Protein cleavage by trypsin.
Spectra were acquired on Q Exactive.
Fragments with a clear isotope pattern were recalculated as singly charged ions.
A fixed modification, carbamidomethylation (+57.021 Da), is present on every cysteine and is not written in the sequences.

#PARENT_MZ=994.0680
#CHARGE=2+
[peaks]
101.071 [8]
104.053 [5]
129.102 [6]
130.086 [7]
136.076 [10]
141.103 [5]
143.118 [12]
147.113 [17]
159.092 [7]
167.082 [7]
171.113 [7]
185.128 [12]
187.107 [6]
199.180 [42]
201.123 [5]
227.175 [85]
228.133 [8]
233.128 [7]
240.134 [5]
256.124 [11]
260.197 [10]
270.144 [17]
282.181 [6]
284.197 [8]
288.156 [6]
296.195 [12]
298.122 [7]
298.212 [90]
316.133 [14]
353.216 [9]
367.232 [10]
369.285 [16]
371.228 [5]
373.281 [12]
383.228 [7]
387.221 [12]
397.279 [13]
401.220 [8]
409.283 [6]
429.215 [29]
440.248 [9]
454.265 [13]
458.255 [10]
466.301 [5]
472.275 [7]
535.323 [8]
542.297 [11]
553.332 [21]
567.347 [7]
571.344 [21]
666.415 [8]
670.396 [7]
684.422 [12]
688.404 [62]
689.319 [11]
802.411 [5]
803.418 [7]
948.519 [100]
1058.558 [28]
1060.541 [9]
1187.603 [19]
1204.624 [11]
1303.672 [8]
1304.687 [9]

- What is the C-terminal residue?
  It is lysine (K).

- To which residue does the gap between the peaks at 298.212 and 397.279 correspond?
  The gap is 99.067, which matches valine (V), residue mass 99.068.

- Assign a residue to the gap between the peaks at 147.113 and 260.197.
  The match is leucine or isoleucine (L/I): gap 113.084, residue mass 113.084.

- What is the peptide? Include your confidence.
  ILAVSSLVQQPYPSMLIK (0.99)

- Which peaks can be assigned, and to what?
  101.071 immonium Q, 104.053 immonium M, 129.102 y1-18, 130.086 y1-17, 136.076 immonium Y, 143.118 internal-AV-28, 147.113 y1, 171.113 internal-AV, 185.128 internal-LA, 187.107 internal-VS, 199.180 a2, 201.123 internal-SL, 227.175 b2, 228.133 internal-VQ, 260.197 y2, 270.144 internal-SSL-18, 284.197 internal-LAV, 288.156 internal-SSL, 298.122 internal-PSM-18, 298.212 b3, 316.133 internal-PSM, 369.285 a4, 371.228 internal-LAVS, 373.281 y3, 387.221 internal-VSSL, 397.279 b4, 429.215 internal-PSML, 466.301 b5-18, 542.297 internal-PSMLI, 553.332 b6-18, 571.344 b6, 666.415 b7-18, 670.396 y6-18, 684.422 b7, 688.404 y6, 948.519 y8, 1187.603 y10-17

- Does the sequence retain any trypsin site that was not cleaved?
  No, none.

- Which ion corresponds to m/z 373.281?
  The peak at m/z 373.281 is the ion y3, which here means the last 3 residues (LIK), charge 1+.

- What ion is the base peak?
  The annotation at m/z 948.519 is y8, which stands for the last 8 residues (PYPSMLIK), charge 1+.

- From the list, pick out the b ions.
  b2, b3, b4, b6 and b7.